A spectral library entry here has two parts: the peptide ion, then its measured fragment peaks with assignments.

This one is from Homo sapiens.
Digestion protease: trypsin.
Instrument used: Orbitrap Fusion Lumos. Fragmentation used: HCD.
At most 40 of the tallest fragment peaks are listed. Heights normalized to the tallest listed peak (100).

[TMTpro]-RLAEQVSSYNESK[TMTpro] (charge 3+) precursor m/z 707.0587
[
	picco 136.075: 49 = immonium Y
	picco 230.169: 20
	picco 387.743: 26 = b(4)^2+
	picco 437.774: 25
	picco 451.319: 54 = y(1)
	picco 451.772: 58 = b(5)^2+
	picco 487.308: 35
	picco 501.306: 24 = b(6)^2+
	picco 538.351: 100 = y(2)
	picco 544.822: 41 = b(7)^2+
	picco 574.341: 21
	picco 579.333: 33 = b(8)-H2O^2+
	picco 588.338: 48 = b(8)^2+
	picco 628.409: 22 = b(3)-NH3
	picco 655.872: 20
	picco 667.393: 39 = y(3)
	picco 726.891: 34 = b(10)^2+
	picco 757.451: 22 = b(4)-NH3
	picco 774.478: 29 = b(4)
	picco 781.436: 47 = y(4)
	picco 791.411: 20 = b(11)^2+
	picco 885.510: 31 = b(5)-NH3
	picco 902.536: 33 = b(5)
	picco 907.462: 24
	picco 944.499: 23 = y(5)
	picco 971.506: 22
	picco 973.609: 35 = a(6)
	picco 979.518: 40
	picco 980.016: 63
	picco 982.021: 36
	picco 1001.604: 18 = b(6)
	picco 1088.636: 18 = b(7)
	picco 1118.562: 22 = y(7)
	picco 1147.674: 36 = a(8)
	picco 1175.668: 27 = b(8)
	picco 1310.736: 34
	picco 1553.822: 20
	picco 1796.885: 19
	picco 1797.888: 25
	picco 1799.887: 27
]
Confidence: high

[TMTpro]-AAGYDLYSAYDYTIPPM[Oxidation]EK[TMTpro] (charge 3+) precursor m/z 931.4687
[
	picco 136.075: 60 = immonium Y
	picco 175.118: 14
	picco 178.324: 15
	picco 230.170: 31
	picco 233.180: 15
	picco 305.214: 37 = intact tag
	picco 306.692: 13
	picco 376.251: 15 = b(1)
	picco 388.287: 11
	picco 392.246: 21
	picco 412.729: 17 = y(4)^2+
	picco 418.298: 17
	picco 429.255: 33 = y(5)-CH4SO^2+
	picco 434.256: 12
	picco 451.319: 46 = y(1)
	picco 461.254: 34 = y(5)^2+
	picco 504.309: 15 = b(3)
	picco 580.362: 20 = y(2)
	picco 663.398: 15 = y(3)-CH4SO
	picco 665.360: 20
	picco 677.414: 87
	picco 696.317: 12
	picco 760.451: 22 = y(4)-CH4SO
	picco 782.399: 100 = b(5)
	picco 790.497: 17
	picco 796.400: 20
	picco 837.482: 11
	picco 857.503: 88 = y(5)-CH4SO
	picco 895.483: 73 = b(6)
	picco 921.502: 47 = y(5)
	picco 943.467: 23
	picco 1058.546: 27 = b(7)
	picco 1072.510: 76
	picco 1127.566: 13 = b(8)-H2O
	picco 1145.577: 13 = b(8)
	picco 1185.594: 40
	picco 1198.603: 12 = b(9)-H2O
	picco 1700.907: 24
	picco 1704.917: 16
	picco 1705.914: 20
]
Confidence: high